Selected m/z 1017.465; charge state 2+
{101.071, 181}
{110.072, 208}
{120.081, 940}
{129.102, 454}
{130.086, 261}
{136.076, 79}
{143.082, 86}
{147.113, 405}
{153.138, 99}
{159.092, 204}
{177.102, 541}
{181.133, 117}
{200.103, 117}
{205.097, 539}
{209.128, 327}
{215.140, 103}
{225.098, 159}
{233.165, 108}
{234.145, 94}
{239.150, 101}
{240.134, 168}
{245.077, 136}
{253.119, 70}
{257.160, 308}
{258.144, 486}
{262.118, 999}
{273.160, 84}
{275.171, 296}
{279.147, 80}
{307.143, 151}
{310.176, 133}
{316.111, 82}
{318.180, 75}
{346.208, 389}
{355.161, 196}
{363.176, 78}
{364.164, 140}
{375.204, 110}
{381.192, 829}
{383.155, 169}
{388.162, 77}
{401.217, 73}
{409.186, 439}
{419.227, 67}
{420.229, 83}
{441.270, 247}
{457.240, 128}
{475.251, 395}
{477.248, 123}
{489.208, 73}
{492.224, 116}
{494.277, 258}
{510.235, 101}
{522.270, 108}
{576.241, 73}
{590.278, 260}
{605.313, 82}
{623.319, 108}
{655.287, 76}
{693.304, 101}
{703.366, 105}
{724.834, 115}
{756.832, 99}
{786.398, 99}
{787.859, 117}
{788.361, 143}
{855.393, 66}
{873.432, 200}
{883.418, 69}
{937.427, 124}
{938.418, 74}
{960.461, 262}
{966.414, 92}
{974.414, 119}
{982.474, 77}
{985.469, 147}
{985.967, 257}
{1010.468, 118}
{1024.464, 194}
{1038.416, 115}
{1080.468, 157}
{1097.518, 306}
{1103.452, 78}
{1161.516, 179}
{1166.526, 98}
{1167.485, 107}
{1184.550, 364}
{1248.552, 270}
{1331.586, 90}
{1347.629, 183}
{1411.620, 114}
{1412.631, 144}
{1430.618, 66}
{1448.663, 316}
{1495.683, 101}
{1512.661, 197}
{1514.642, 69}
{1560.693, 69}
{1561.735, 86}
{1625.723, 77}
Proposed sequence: GFGFITYSHSSM[+15.9949]IDEAQK
Conf.: very high, 99%
Molecular formula: C90H132N22O30S; Calculated monoisotopic mass: 2032.9200 Da; Neutral mass: 2032.915 Da
Peaks accounted for: {"262.12": "b3", "120.08": "imm F", "381.19": "a4", "177.10": "a2", "205.10": "b2", "258.14": "y2-NH3", "129.10": "y1-H2O", "409.19": "b4", "147.11": "y1", "475.25": "y4", "346.21": "y3", "1184.55": "y11-CH4SO", "1448.66": "y13-CH4SO", "257.16": "y2-H2O", "1097.52": "y10-CH4SO", "275.17": "y2", "1248.55": "y11", "960.46": "y9-CH4SO", "130.09": "y1-NH3", "590.28": "y5", "494.28": "a5", "985.97": "prec-CH4SO(2+) M+1", "110.07": "imm H", "873.43": "y8-CH4SO", "1512.66": "y13", "1024.46": "y9", "101.07": "imm Q", "1161.52": "y10", "225.10": "int(SH)", "985.47": "prec-CH4SO(2+)", "1412.63": "y12 M+1", "245.08": "int(DE)", "457.24": "y4-H2O", "937.43": "y8", "1010.47": "b9", "200.10": "int(AQ)", "724.83": "y13-CH4SO(2+)", "1411.62": "y12", "522.27": "b5", "623.32": "b6", "703.37": "y6", "215.14": "int(IT)", "1495.68": "b14-CH4SO", "756.83": "y13(2+)", "786.40": "y7-CH4SO", "1166.53": "b11-H2O", "316.11": "int(DEA)", "605.31": "b6-H2O", "136.08": "imm Y", "982.47": "a9", "388.16": "int(YSH)", "318.18": "int(GFI)", "489.21": "int(TYSH)", "419.23": "int(GFIT)"}

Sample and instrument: Source species: Drosophila melanogaster. The enzyme used for digestion was trypsin. Instrument: Q Exactive; fragmentation: HCD.